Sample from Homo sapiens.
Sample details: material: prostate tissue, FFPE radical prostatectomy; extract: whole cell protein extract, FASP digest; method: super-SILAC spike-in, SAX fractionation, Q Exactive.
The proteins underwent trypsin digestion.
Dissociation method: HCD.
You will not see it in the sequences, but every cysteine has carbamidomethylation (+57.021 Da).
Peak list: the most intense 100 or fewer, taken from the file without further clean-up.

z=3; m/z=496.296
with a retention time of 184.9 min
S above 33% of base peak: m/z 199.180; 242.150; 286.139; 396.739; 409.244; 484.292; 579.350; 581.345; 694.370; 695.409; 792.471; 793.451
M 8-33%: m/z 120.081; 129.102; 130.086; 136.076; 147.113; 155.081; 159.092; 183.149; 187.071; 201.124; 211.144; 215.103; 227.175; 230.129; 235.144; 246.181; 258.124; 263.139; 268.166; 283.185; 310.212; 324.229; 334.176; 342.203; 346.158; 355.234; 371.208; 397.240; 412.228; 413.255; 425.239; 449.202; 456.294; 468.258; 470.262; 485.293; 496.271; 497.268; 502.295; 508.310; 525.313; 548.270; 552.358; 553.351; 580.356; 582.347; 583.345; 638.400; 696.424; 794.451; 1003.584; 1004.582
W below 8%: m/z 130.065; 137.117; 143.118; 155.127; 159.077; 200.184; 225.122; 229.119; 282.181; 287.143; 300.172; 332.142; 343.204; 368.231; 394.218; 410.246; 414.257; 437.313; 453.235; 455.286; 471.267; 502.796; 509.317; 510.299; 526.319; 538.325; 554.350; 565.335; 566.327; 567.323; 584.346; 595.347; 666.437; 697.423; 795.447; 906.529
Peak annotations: 147.113 y1, 246.181 y2, 409.244 y3, 508.310 y4, 579.350 y5, 694.370 y6, 793.451 y7, 906.529 y8, 1003.584 y9, 502.295 y9 2+, 227.175 b2, 413.255 b3, 484.292 b4, 581.345 b5, 129.102 y1-H2O, 130.086 y1-NH3, 199.180 a2, 456.294 a4, 553.351 a5, 282.181 int APL, 286.139 int VDA, 310.212 int PLV, 334.176 int AVY, 371.208 int LWA, 425.239 int PLVD, 449.202 int DAVY, 468.258 int LWAP, 595.347 int PLVDAV, 136.076 Imm-Y, 159.092 Imm-W, 200.184 a2 isotope, 287.143 int VDA isotope, 410.246 y3 isotope, 414.257 b3 isotope, 485.293 b4 isotope, 502.796 y9 2+ isotope, 509.317 y4 isotope, 554.350 a5 isotope, 580.356 y5 isotope, 582.347 b5 isotope, 794.451 y7 isotope, 1004.582 y9 isotope
Suggested sequence: LLWAPLVDAVYVK, almost certain
Modifications: none; Elemental formula: C74H115N15O17; Calculated mass: 1485.8595 Da; Cleavages seen: 11 of 12; Organism: Homo sapiens